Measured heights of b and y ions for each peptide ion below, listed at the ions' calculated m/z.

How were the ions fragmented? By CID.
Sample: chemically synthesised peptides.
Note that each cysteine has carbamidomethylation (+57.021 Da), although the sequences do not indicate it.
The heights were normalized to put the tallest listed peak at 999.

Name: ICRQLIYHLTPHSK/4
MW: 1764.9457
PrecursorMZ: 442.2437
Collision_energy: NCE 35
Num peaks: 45
147.113 18 y1
186.106 11 y3(2+)
190.440 1 y5(3+)
215.615 38 b3(2+)
228.134 12 y6(3+)
234.145 77 y2
234.632 77 y4(2+)
274.122 38 b2
279.644 43 b4(2+)
285.156 20 y5(2+)
328.175 45 y8(3+)
336.187 109 b5(2+)
341.698 49 y6(2+)
362.196 72 b8(3+)
365.870 20 y9(3+)
371.204 69 y3
392.729 72 b6(2+)
399.890 87 b9(3+)
403.564 31 y10(3+)
410.227 145 y7(2+)
433.573 999 b10(3+)
446.251 4 y11(3+)
465.924 22 b11(3+)
468.257 287 y4
474.260 64 b7(2+)
498.284 270 y12(3+)
511.610 92 b12(3+)
540.621 167 b13(3+)
542.790 376 b8(2+)
548.301 278 y9(2+)
558.282 114 b4
569.304 138 y5
599.332 57 b9(2+)
604.843 103 y10(2+)
649.856 41 b10(2+)
671.366 84 b5
682.388 96 y6
698.382 37 b11(2+)
784.450 21 b6
810.427 1 b13(2+)
819.447 17 y7
826.938 1 y13(2+)
947.513 23 b7
982.510 3 y8
1084.572 1 b8

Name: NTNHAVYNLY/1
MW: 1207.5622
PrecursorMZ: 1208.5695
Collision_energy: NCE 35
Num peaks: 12
409.208 4 y3
467.200 65 b4
538.237 165 b5
637.305 335 b6
671.340 22 y5
742.377 4 y6
800.369 282 b7
879.436 104 y7
914.411 236 b8
993.479 74 y8
1027.496 999 b9
1094.526 19 y9

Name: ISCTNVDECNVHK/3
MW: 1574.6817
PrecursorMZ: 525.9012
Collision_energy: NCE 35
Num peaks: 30
147.113 1 y1
192.124 1 y3(2+)
201.123 78 b2
249.145 2 y4(2+)
284.172 10 y2
329.160 13 y5(2+)
361.154 6 b3
383.240 3 y3
393.682 43 y6(2+)
451.195 21 y7(2+)
462.202 9 b4
497.283 26 y4
500.729 18 y8(2+)
557.751 46 y9(2+)
576.245 14 b5
608.275 218 y10(2+)
657.314 19 y5
675.313 7 b6
688.290 999 y11(2+)
715.295 35 b12(2+)
731.806 762 y12(2+)
786.356 25 y6
790.340 17 b7
901.383 34 y7
919.383 2 b8
1000.452 4 y8
1114.495 4 y9
1193.456 1 b10
1215.542 3 y10
1292.525 1 b11

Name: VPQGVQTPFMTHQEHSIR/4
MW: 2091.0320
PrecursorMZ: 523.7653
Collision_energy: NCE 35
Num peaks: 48
171.436 2 y4(3+)
175.119 11 y1
188.121 1 y3(2+)
197.128 15 b2
214.450 2 y5(3+)
257.137 13 y6(3+)
288.203 12 y2
302.823 6 y7(3+)
321.172 3 y5(2+)
325.187 17 b3
336.505 5 y8(3+)
375.235 22 y3
380.186 20 y9(3+)
382.208 36 b4
385.201 14 y6(2+)
429.208 11 y10(3+)
453.731 37 y7(2+)
461.559 767 y11(3+)
481.277 86 b5
495.242 178 y12(3+)
504.254 146 y8(2+)
512.294 43 y4
537.928 13 y13(3+)
569.775 246 y9(2+)
570.951 52 y14(3+)
573.275 13 b15(3+)
602.286 13 b16(3+)
609.336 147 b6
632.644 94 y16(3+)
641.337 13 y5
643.309 202 y10(2+)
662.329 13 b12(2+)
664.995 53 y17(3+)
691.835 999 y11(2+)
710.383 117 b7
726.359 2 b13(2+)
742.359 112 y12(2+)
769.395 9 y6
790.880 7 b14(2+)
806.388 16 y13(2+)
807.436 7 b8
859.409 2 b15(2+)
884.433 3 y15(2+)
906.454 2 y7
948.463 3 y16(2+)
954.504 9 b9
1007.502 1 y8
1138.542 1 y9

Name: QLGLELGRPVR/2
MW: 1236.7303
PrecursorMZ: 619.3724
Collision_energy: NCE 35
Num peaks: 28
175.119 110 y1
242.150 132 b2
274.187 63 y2
292.685 32 y5(2+)
299.171 88 b3
349.227 563 y6(2+)
371.240 801 y3
412.255 70 b4
413.748 148 y7(2+)
434.256 41 b8(2+)
470.290 217 y8(2+)
482.782 25 b9(2+)
498.801 559 y9(2+)
527.341 107 y4
532.317 191 b10(2+)
541.298 338 b5
555.343 370 y10(2+)
584.363 264 y5
654.382 28 b6
697.447 683 y6
711.404 22 b7
826.489 172 y7
867.505 383 b8
939.573 72 y8
964.557 77 b9
996.595 205 y9
1063.626 999 b10
1109.679 49 y10

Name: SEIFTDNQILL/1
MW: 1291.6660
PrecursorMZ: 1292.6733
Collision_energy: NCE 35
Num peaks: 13
477.234 15 b4
486.329 12 y4
578.282 9 b5
600.372 22 y5
693.309 37 b6
715.398 5 y6
807.352 36 b7
816.446 43 y7
935.411 272 b8
963.515 83 y8
1048.495 999 b9
1076.599 66 y9
1161.579 778 b10

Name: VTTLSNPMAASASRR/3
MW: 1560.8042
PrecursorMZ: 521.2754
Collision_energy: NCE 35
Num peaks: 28
166.114 1 y2(2+)
175.119 4 y1
201.123 66 b2
245.148 1 y4(2+)
288.664 1 y5(2+)
302.171 6 b3
324.183 1 y6(2+)
415.255 20 b4
418.252 2 y3
425.222 1 y8(2+)
473.748 10 y9(2+)
489.289 10 y4
502.287 17 b5
530.769 34 y10(2+)
574.285 214 y11(2+)
576.321 2 y5
616.330 1 b6
630.828 125 y12(2+)
647.358 1 y6
681.351 999 y13(2+)
713.383 5 b7
718.395 1 y7
731.875 77 y14(2+)
849.436 1 y8
915.460 1 b9
946.489 1 y9
986.498 1 b10
1147.564 1 y11

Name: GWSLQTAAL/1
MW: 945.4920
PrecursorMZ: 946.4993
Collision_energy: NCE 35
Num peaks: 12
274.176 1 y3
331.140 10 b3
375.224 7 y4
444.224 22 b4
503.282 73 y5
572.283 128 b5
616.366 64 y6
673.330 123 b6
703.398 27 y7
744.367 665 b7
815.405 999 b8
889.478 1 y8

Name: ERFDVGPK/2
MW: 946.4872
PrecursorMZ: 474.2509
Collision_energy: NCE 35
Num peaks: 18
147.113 16 y1
244.166 74 y2
258.145 1 y5(2+)
286.151 15 b2
301.187 73 y3
331.679 1 y6(2+)
352.672 6 b6(2+)
400.255 999 y4
401.198 221 b7(2+)
409.730 392 y7(2+)
433.219 6 b3
515.282 12 y5
548.246 993 b4
647.315 55 b5
662.351 41 y6
704.336 163 b6
801.389 37 b7
818.452 15 y7

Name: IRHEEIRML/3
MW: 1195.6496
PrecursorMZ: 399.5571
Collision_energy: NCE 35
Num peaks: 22
132.102 121 y1
204.129 209 b3(2+)
210.125 27 y3(2+)
263.142 83 y2
266.667 57 y4(2+)
268.651 601 b4(2+)
270.192 397 b2
333.172 974 b5(2+)
395.710 2 y6(2+)
407.251 658 b3
419.243 601 y3
464.239 332 y7(2+)
467.764 345 b7(2+)
532.328 999 y4
533.285 880 b8(2+)
536.294 167 b4
542.290 484 y8(2+)
661.370 465 y5
665.337 114 b5
778.421 10 b6
790.413 121 y6
927.472 3 y7

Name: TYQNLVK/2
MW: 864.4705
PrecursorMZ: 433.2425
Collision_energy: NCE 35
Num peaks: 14
147.113 44 y1
237.158 672 y4(2+)
246.181 46 y2
265.118 257 b2
301.187 6 y5(2+)
359.265 11 y3
382.719 45 y6(2+)
393.177 22 b3
473.308 115 y4
507.220 6 b4
601.367 999 y5
620.304 33 b5
719.372 69 b6
764.430 43 y6